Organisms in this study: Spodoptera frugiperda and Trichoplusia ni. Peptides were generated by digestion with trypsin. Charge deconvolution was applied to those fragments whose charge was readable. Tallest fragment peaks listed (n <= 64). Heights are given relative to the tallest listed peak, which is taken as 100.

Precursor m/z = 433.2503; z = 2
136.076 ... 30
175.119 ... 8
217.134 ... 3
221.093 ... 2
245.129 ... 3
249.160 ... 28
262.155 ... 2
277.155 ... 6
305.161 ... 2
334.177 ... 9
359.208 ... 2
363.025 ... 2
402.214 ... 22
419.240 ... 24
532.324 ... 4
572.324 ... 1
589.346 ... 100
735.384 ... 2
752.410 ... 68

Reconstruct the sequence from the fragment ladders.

Precursor neutral mass is 864.486 Da (m/z 433.2503, charge state 2+).

y ions read from the C-terminal end; the starting point is water plus a proton (19.018):
y1 175.119: +156.101 = R
y3 419.240: +244.121 = tentatively F + P, or L/I + M, order unknown
y4 532.324: +113.084 = L/I
y5 589.346: +57.022 = G
y6 752.410: +163.064 = Y
Gap from the last y ion to MH+: 113.08 = L/I

Starting from a proton (1.007), the b series reads from the N-terminus:
b2 277.155: +276.148 = tentatively L/I + Y, order unknown
b3 334.177: +57.022 = G

From these steps alone: LYGL<244.121>R. L is written for L/I.

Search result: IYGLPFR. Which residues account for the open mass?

- PF: calculated 244.121, observed 244.121
Calculated mass 864.486 Da; observed 864.486 Da.

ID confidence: confident
Identified fragments: 136.076 -> immonium Y, 175.119 -> y1, 217.134 -> PF-CO internal, 221.093 -> YG internal, 245.129 -> PF internal, 249.160 -> a2, 277.155 -> b2, 305.161 -> y2-NH3, 334.177 -> b3, 402.214 -> y3-NH3, 419.240 -> y3, 532.324 -> y4, 572.324 -> y5-NH3, 589.346 -> y5, 735.384 -> y6-NH3, 752.410 -> y6